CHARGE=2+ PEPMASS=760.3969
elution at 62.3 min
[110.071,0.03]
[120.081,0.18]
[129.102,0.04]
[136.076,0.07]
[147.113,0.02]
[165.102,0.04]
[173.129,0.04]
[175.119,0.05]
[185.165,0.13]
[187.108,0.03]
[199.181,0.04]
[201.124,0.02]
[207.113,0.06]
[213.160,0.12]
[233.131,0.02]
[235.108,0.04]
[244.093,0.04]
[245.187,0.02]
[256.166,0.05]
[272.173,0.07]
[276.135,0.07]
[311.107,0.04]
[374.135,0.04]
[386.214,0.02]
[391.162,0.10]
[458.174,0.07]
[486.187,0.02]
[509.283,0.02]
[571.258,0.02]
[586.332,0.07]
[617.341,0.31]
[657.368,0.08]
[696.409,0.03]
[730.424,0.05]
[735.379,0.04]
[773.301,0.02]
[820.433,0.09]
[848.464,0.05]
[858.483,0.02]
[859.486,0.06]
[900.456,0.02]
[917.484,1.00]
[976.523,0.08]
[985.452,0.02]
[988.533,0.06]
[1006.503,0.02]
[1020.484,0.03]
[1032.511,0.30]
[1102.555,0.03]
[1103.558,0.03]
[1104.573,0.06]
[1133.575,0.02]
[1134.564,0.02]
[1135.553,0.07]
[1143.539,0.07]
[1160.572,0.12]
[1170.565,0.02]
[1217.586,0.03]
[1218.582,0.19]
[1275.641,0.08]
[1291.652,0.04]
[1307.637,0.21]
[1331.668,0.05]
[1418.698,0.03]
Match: IVFQDPYASLNPR, very high, 99%
Modifications: none | Chemical formula: C70H106N18O20 | Error: -2.5 ppm | Share of listed intensity explained: 60% | Backbone bonds with an ion: 10 of 12 | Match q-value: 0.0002 | Measured neutral mass: 1518.779 Da
Explained peaks:
* 175.119 = y1
* 272.173 = y2
* 386.214 = y3
* 586.332 = y5
* 657.368 = y6
* 820.433 = y7
* 917.484 = y8
* 1032.511 = y9
* 1160.572 = y10
* 1307.637 = y11
* 213.160 = b2
* 900.456 = y8-NH3
* 1143.539 = y10-NH3
* 185.165 = a2
* 173.129 = internal SL-CO
* 201.124 = internal SL
* 207.113 = internal YA-CO
* 235.108 = internal YA
* 244.093 = internal QD
* 276.135 = internal FQ
* 391.162 = internal FQD
* 120.081 = Imm-F
* 136.076 = Imm-Y

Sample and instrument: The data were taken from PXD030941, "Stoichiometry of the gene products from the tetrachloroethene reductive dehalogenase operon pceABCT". For digestion, trypsin was used. Analysis was carried out on Orbitrap Exploris 480.